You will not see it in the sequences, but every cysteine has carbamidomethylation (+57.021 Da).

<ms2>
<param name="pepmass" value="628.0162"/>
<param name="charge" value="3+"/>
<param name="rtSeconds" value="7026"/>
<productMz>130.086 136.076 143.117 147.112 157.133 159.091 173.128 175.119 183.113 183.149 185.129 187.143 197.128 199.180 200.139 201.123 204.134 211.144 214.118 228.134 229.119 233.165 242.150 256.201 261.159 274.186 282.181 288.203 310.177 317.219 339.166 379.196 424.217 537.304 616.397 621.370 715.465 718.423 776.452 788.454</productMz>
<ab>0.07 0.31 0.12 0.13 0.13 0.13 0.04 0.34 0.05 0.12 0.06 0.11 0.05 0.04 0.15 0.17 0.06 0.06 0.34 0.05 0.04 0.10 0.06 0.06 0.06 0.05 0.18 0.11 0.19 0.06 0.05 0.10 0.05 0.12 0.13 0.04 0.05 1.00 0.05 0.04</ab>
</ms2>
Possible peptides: {"ALQEYSQSFIVSLVLGK": "probable, 90%"}
Formula: C87H140N20O26; Precursor error: +1.1 ppm; Intensity explained: 21%; Backbone bonds with an ion: 6 of 16; From protein: Diacylglycerol lipase-beta (DAGLB, Q8NCG7); Position in protein: 478-494; Neutral mass: 1881.027 Da
What each peak is:
ion	m/z
imm. Y	136.076
y(1)	147.112
y(6)	616.397
a(2)	157.133
y(1)-17	130.086
b(2)	185.129
y(3)	317.219
y(2)	204.134
b(4)-18	424.217
y(7)	715.465

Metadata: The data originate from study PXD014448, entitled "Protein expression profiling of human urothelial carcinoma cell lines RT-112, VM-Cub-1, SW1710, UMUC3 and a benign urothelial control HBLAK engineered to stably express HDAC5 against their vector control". The origin of the sample is Homo sapiens. The protease here was trypsin. Spectra were acquired by HCD fragmentation; the instrument was Q Exactive.